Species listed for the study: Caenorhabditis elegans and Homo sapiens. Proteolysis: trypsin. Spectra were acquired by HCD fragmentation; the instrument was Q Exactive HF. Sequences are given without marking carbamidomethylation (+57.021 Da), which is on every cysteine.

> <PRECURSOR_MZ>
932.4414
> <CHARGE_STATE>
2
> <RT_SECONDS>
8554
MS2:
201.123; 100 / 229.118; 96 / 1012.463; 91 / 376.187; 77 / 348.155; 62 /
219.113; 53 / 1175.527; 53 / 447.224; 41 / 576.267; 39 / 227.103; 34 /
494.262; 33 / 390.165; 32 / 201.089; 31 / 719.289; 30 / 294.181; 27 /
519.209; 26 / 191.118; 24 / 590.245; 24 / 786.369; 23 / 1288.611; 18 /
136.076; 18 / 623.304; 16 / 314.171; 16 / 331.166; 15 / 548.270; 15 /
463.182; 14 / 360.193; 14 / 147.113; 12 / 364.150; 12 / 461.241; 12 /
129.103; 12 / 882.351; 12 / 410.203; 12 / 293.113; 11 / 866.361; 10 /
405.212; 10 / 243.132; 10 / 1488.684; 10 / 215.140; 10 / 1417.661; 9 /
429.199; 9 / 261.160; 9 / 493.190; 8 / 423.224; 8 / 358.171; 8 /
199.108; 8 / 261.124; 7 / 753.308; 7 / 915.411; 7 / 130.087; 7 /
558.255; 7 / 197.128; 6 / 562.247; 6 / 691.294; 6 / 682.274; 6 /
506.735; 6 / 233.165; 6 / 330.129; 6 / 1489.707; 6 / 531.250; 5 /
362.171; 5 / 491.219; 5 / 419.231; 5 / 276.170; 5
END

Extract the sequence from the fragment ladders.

In neutral form, the 2+ precursor at m/z 932.4414 has a mass of 1862.868 Da.

The y ladder begins at 19.018 (water plus a proton) and is read from the C-terminus:
y1 147.113: +128.095 = K
y2 294.181: +147.068 = F
y3 423.224: +129.043 = E
y4 494.262: +71.038 = A
y5 623.304: +129.042 = E
y6 786.369: +163.065 = Y
y7 915.411: +129.042 = E
y8 1012.463: +97.052 = P
y9 1175.527: +163.064 = Y
y10 1288.611: +113.084 = L/I
y11 1417.661: +129.050 = E
y12 1488.684: +71.023 = A
From the final y ion to the whole peptide (MH+): 375.19 = an open gap

b series (read from the N-terminus; start 1.007, a proton):
b2 229.118: +228.111 = tentatively D + L/I, or E + V, or M + P, order unknown
b3 376.187: +147.069 = F
b4 447.224: +71.037 = A
b5 576.267: +129.043 = E

These steps get as far as (228.111 Da)FAELYPEYEAEFK, leaving the gaps open. Read L as L or I.

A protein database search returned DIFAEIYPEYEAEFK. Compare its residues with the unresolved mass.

228.111 = DI (calculated 228.111)
The whole peptide comes to 1862.861 Da, against 1862.868 measured.

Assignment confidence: 0.99
Fragment assignments:
  129.103 y1-H2O
  130.087 y1-NH3
  136.076 Imm-Y
  147.113 y1
  191.118 int FA-CO
  199.108 int PE-CO
  201.089 int AE
  201.123 a2
  219.113 int FA
  227.103 int PE
  229.118 b2
  233.165 int IF-CO
  261.124 int YP
  261.160 int IF
  276.170 y2-H2O
  293.113 int EY
  294.181 y2
  314.171 int AEI
  330.129 int EAE
  348.155 int FAE
  364.150 int YEA
  376.187 b3
  390.165 int YPE
  405.212 y3-H2O
  419.231 a4
  423.224 y3
  447.224 b4
  461.241 int IFAE
  493.190 int EYEA
  494.262 y4
  506.735 y8++
  519.209 int PEYE
  548.270 a5
  558.255 b5-H2O
  576.267 b5
  590.245 int PEYEA
  623.304 y5
  719.289 int PEYEAE
  786.369 y6
  915.411 y7
  1012.463 y8
  1175.527 y9
  1288.611 y10
  1417.661 y11
  1488.684 y12